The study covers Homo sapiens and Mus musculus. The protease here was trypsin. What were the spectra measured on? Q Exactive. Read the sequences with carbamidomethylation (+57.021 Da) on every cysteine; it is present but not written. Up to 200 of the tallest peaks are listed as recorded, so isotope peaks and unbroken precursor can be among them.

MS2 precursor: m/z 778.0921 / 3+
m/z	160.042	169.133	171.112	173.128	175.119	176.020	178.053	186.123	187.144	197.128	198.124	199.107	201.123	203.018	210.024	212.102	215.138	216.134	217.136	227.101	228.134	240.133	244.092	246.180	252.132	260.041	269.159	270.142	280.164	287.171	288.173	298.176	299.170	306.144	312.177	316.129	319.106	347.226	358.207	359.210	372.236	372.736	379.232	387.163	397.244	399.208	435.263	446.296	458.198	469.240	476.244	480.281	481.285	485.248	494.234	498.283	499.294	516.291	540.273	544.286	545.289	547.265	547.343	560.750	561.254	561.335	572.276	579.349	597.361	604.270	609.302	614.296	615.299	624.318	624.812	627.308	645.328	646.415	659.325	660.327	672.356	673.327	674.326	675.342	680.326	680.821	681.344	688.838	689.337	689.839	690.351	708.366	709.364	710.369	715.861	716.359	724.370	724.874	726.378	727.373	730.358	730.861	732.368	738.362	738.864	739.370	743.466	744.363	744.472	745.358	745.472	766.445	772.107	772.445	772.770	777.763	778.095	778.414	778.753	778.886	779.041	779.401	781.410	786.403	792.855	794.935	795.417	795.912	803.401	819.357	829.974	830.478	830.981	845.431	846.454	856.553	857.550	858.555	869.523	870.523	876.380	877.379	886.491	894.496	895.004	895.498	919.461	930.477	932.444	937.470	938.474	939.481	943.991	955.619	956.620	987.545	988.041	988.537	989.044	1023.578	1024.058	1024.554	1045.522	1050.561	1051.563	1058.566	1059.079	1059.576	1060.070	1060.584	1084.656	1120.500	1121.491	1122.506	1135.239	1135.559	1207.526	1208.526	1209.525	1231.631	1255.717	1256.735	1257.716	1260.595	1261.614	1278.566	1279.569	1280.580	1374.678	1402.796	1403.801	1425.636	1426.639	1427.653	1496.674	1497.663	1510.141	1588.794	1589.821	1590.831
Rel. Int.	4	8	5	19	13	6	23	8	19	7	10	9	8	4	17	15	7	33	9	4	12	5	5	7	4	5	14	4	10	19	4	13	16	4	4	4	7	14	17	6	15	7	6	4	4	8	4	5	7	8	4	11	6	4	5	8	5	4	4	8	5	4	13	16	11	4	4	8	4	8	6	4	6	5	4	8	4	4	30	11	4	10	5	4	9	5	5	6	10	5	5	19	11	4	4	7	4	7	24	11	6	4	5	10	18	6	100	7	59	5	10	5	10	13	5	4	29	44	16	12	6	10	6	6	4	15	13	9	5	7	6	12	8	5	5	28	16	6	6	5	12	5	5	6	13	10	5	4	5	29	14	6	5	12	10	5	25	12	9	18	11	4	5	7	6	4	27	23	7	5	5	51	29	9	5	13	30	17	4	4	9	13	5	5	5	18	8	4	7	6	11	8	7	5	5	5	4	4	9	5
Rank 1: SKAAWEAGKFGNEVIPVTVTVK selected as M+1 (confidence 0.40); SKAAWEAGKFGN(+0.98)EVIPVTVTVK (confidence 0.35)
The extra dalton could be deamidation or an isotope peak.
Observed mass: 2331.254 Da (M+1 peak)
Peak assignments (first sequence): y7 at 743.466; y7 iso1 at 744.472; b2 at 216.134; prec^3+ iso1 at 778.095; y8 at 856.553; y18^2+ iso1 at 988.041; b3 at 287.171; b14^2+ iso1 at 738.864; b4 at 358.207; y8 iso1 at 857.550; y7^2+ at 372.236; y3 at 347.226; b3-H2O at 269.159; y17^2+ iso1 at 895.004; y5 at 547.343; PVT internal at 298.176; y16^2+ iso1 at 830.478; y18^2+ iso2 at 988.537; y9 at 955.619; y13 iso1 at 1403.801; y7 iso2 at 745.472; b13^2+ iso1 at 689.337; b14^2+ at 738.362; PVT-H2O internal at 280.164; b2-H2O at 198.124; y9 iso1 at 956.620; b6 at 673.327; b2-NH3 at 199.107; b2 iso1 at 217.136; b13-NH3^2+ at 680.326; y18^2+ iso3 at 989.044; y12 at 1255.717; b5 at 544.286; y16^2+ iso2 at 830.981; b7 at 744.363; y2 at 246.180; y4-NH3^2+ at 215.138; y7^2+ iso1 at 372.736; b12-H2O^2+ at 615.299; y8 iso2 at 858.555; y13 at 1402.796; y16^2+ at 829.974; b4 iso1 at 359.210; y17^2+ at 894.496; b13^2+ at 688.838; b14^2+ iso2 at 739.370; b15-NH3^2+ at 786.403; b13^2+ iso2 at 689.839; b12^2+ at 624.318; b5 iso1 at 545.289; y10 at 1084.656; b6 iso1 at 674.326; y4 at 446.296; y18^2+ at 987.545; y20^2+ at 1058.566; b15 at 1588.794; PVTV internal at 397.244; AWE internal at 387.163; b3-NH3 at 270.142; a5 at 516.291; y6 at 646.415; prec^3+ at 777.763; PVTVTV internal at 597.361; b3 iso1 at 288.173